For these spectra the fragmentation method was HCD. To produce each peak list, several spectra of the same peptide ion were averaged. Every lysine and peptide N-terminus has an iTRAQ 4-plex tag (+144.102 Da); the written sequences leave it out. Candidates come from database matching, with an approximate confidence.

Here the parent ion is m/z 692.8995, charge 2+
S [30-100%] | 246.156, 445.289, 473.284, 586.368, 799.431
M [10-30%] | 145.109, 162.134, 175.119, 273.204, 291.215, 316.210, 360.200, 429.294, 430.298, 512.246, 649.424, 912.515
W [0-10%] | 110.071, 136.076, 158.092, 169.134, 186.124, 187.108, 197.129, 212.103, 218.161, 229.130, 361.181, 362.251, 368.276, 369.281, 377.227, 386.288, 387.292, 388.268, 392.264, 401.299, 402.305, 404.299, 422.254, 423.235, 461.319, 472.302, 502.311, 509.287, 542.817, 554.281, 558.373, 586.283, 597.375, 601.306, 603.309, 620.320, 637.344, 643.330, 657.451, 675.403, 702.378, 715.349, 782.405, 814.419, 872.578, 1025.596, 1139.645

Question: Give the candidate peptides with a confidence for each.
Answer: TNIIPVIEDAR, 99%

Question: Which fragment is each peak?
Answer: 145.109 whole tag; 158.092 y1-NH3; 169.134 internal PV-CO; 175.119 y1; 197.129 internal PV; 218.161 a1; 229.130 y2-NH3; 246.156 b1; 360.200 b2; 361.181 y3; 445.289 a3; 473.284 b3; 554.281 internal PVIED; 558.373 a4; 586.283 y5-NH3; 586.368 b4; 603.309 y5; 702.378 y6; 782.405 y7-NH3; 799.431 y7; 912.515 y8; 1025.596 y9; 1139.645 b9

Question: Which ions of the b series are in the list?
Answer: b1, b2, b3, b4 and b9.

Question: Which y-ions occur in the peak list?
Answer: y1, y3, y5, y6, y7, y8 and y9.

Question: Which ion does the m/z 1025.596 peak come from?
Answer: m/z 1025.596 is assigned as y9, that is, the last 9 residues (IIPVIEDAR), charge 1+.